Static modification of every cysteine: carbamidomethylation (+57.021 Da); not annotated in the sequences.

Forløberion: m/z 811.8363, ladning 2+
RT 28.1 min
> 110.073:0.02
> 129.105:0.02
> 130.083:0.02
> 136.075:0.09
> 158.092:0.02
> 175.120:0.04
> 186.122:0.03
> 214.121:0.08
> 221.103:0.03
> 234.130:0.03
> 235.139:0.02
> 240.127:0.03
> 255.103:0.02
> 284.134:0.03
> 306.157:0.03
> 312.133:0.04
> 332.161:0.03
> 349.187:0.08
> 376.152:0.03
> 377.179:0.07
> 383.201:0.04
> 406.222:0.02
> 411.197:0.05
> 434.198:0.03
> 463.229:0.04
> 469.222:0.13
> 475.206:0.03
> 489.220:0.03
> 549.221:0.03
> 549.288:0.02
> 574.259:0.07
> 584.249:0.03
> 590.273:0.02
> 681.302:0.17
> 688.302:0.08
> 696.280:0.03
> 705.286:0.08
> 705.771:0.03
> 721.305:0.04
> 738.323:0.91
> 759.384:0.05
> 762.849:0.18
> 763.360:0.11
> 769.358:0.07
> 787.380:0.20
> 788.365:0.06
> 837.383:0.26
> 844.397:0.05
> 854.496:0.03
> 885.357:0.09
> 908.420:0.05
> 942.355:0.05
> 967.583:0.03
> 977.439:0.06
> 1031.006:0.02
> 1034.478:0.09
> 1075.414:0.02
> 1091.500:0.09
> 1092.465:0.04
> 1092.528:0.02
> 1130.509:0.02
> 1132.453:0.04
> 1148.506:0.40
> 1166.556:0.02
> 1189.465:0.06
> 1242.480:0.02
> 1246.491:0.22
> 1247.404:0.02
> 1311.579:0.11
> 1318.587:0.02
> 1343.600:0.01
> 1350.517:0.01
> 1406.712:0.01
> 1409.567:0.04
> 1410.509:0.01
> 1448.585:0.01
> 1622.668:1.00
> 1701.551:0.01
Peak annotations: 175.120 is y1+; 306.157 is y2+; 469.222 is y3+; 584.249 is y4+; 681.302 is y5+; 738.323 is y6+; 837.383 is y7+; 908.420 is y8+; 1075.414 is y9+; 1132.453 is y10+; 1189.465 is y11+; 1246.491 is y12+; 1409.567 is y13+; 705.286 is y13++; 214.121 is b3+; 377.179 is b4+; 434.198 is b5+; 885.357 is b10+; 942.355 is b11+; 158.092 is y1-NH3+; 721.305 is y6-NH3+; 977.439 is y9-H3PO4+; 489.220 is y9-H3PO4++; 1034.478 is y10-H3PO4+; 1091.500 is y11-H3PO4+; 1148.506 is y12-H3PO4+; 1311.579 is y13-H3PO4+; 696.280 is y13-H2O++; 688.302 is b9-H3PO4+; 787.380 is b10-H3PO4+; 844.397 is b11-H3PO4+; 186.122 is a3+; 349.187 is a4+; 762.849 is precursor-H3PO4++; 1622.668 is precursor+; 376.152 is int(PDY); 136.075 is immonium Y
Hits:
* GGVYGGGS[+79.9663]AVGPDYMR - very high
Mods: phosphorylation on S8 | Chemical formula: C66H100N19O25PS | Monoisotopic mass: 1621.6596 Da | Error: -1.0 ppm | Bond coverage: 13 of 15

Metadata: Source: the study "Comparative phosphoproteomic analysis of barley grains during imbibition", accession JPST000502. Experimental condition: organism: Hordeum vulgare; strain: Golden Promise; material: embryo; extract: phosphopeptide enrichment (HAMMOC, titania). The peptides result from digestion with trypsin. Instrument: TripleTOF 5600.